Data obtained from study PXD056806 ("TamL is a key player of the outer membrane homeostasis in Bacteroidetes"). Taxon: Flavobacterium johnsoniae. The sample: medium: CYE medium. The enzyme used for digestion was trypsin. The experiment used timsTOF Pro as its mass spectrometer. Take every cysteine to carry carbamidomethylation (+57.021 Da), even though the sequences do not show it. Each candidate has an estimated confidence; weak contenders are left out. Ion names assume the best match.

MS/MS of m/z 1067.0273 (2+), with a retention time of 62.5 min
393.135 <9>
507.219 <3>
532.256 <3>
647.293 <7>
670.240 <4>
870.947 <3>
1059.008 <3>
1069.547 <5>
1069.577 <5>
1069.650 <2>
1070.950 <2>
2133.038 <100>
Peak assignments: 532.256 = y4 | 647.293 = y5 | 870.947 = y15²⁺ | 393.135 = b3 | 2133.038 = precursor
Candidates:
  NYDLYGGYKVVLTDYHGR | 60%
Measured neutral mass: 2132.040 Da